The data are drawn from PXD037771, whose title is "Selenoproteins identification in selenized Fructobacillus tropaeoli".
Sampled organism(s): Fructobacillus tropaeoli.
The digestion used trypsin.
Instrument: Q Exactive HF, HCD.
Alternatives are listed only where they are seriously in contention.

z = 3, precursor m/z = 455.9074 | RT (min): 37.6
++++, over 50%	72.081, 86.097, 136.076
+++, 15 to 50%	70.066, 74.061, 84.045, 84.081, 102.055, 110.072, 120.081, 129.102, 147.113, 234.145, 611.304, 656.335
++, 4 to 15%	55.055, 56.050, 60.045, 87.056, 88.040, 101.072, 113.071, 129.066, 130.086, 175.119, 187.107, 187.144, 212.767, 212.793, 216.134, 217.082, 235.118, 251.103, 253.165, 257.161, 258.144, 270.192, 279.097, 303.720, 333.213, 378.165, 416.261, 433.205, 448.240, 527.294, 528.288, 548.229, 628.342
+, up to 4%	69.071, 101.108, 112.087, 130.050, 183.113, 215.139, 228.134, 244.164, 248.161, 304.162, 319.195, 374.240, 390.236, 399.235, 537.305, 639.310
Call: LREQEVYDVSK (confident)
Modifications: none
Elemental formula: C59H96N16O21
Error: +5.0 ppm
Explained intensity: 72%
Bond coverage: 9 of 10
Protein: DUF421 family (YcaP) (FTRO_0040530, A0A3F3HFV4)
Measured neutral mass: 1364.700 Da
Labelled peaks:
60.045  Imm-S
72.081  Imm-V
74.061  y1^2
84.045  Imm-E-18
84.081  Imm-K-17
86.097  Imm-L/I
88.040  Imm-D
101.072  Imm-Q
101.108  Imm-K
102.055  Imm-E
112.087  Imm-R-17
129.102  y1-18
130.086  y1-17
136.076  Imm-Y
147.113  y1
187.107  internal VS
216.134  y2-18
234.145  y2
251.103  internal YD-28
253.165  b2-17
270.192  b2
279.097  internal YD
333.213  y3
378.165  internal VYD
399.235  b3
448.240  y4
527.294  b4
611.304  y5
628.342  a5
639.310  b5-17
656.335  b5